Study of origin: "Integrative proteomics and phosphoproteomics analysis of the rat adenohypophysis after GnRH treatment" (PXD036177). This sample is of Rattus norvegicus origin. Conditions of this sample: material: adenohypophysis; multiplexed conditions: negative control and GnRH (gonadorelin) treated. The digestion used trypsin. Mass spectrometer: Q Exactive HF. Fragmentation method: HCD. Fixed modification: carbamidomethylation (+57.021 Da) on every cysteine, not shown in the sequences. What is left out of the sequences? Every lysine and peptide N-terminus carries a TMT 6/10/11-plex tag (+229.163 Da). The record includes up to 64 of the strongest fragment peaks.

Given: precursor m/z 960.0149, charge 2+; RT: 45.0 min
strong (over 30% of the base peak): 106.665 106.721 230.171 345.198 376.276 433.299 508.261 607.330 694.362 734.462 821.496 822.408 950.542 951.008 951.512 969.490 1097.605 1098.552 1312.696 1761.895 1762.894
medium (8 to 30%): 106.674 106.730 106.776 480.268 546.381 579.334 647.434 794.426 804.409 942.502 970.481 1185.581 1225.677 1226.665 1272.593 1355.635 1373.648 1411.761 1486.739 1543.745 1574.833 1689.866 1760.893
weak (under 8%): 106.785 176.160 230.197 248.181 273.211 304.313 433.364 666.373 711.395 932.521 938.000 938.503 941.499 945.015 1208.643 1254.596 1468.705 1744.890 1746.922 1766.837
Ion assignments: 230.171 (tag ion); 345.198 (b1); 376.276 (y1); 433.299 (y2); 480.268 (a2); 508.261 (b2); 546.381 (y3); 579.334 (a3); 607.330 (b3); 647.434 (y4); 694.362 (b4); 734.462 (y5); 804.409 (b5-H2O); 821.496 (y6); 932.521 (y7-H2O); 941.499 (a6); 950.542 (y7); 951.008 (precursor-H2O^2+); 951.512 (precursor-NH3^2+); 969.490 (b6); 1097.605 (y8); 1185.581 (b8); 1208.643 (y9-NH3); 1225.677 (y9); 1254.596 (b9-H2O); 1272.593 (b9); 1312.696 (y10); 1355.635 (b10-H2O); 1373.648 (b10); 1411.761 (y11); 1468.705 (b11-H2O); 1486.739 (b11); 1543.745 (b12); 1574.833 (y12)
Putative peptide: DYVSQFESSTLGK
Match probability: 0.99
Mods: only the fixed ones
Calculated monoisotopic mass: 1918.0090 Da
Precursor error: +3.3 ppm
Backbone bonds with an ion: 12 of 12
Protein's organism: Rattus norvegicus
Precursor neutral mass: 1918.015 Da